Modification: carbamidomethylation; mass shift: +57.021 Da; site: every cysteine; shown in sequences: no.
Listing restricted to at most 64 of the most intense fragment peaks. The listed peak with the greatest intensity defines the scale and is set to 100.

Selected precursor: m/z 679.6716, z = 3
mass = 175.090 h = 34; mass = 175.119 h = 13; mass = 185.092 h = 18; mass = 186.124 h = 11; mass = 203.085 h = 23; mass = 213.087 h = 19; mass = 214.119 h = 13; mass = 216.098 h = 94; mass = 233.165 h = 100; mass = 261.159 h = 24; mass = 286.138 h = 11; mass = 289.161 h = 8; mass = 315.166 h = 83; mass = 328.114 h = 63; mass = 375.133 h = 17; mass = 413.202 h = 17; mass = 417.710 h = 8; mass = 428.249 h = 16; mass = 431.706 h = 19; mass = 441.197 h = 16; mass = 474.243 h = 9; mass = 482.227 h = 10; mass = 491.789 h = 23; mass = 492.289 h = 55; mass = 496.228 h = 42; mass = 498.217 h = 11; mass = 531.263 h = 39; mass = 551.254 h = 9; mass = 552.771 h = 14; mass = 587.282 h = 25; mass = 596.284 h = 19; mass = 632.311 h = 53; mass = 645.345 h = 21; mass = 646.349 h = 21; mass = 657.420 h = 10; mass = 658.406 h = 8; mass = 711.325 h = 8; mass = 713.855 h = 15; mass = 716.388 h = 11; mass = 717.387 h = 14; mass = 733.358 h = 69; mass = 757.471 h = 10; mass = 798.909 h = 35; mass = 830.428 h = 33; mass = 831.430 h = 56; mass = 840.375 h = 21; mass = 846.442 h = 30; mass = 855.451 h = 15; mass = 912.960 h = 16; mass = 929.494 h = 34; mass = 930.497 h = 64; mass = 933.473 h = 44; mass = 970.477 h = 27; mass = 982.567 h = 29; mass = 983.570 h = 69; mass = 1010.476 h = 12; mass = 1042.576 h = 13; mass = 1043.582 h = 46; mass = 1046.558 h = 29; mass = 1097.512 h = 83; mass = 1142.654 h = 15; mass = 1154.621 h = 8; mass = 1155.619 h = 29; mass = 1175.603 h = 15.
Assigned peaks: 175.119 y1 +R; 289.161 y3 +GG; 474.243 y5 +NA; 531.263 y6 +G; 632.311 y7 +T; 733.358 y8 +T; 846.442 y9 +L; 933.473 y10 +S; 1046.558 y11 +L; 1175.603 y12 +E; 713.855 y15(2+) +GGH; 798.909 y17(2+) +GL; 855.451 y18(2+) +L; 912.960 y19(2+) +D; 970.477 y20(2+) +D; 213.087 b2 +PD; 328.114 b3 +D; 441.197 b4 +L; 498.217 b5 +G; 431.706 b9(2+); 496.228 b10(2+) +E; 552.771 b11(2+) +L; 596.284 b12(2+) +S; 587.282 b12-H2O(2+); 185.092 a2; 413.202 a4; 286.138 int DLG
Best hit: PDDLGLGGHELSLTTGNAGGR
Estimated confidence: 0.99
Elemental formula: C84H137N27O32 | Calculated mass: 2035.9923 Da | Explained intensity: 38% | Cleavages seen: 16 of 20 | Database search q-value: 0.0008 | Protein match: Superoxide dismutase [Cu-Zn] (PSYICH_LOCUS7006, A0A9P0CWJ3) | Observed mass: 2035.993 Da | Specificity: one end was not made by the enzyme | Order not shown by the fragments: G7-H9, N17-A18

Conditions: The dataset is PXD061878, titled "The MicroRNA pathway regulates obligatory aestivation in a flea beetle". The sample was sourced from Psylliodes chrysocephalus. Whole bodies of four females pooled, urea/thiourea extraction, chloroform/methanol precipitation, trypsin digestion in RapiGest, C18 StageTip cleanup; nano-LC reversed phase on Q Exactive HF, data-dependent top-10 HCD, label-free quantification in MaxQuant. Experimental condition: material: whole body, adult females (pool of 4). Protein digestion was performed with trypsin. Method used for fragmentation: HCD.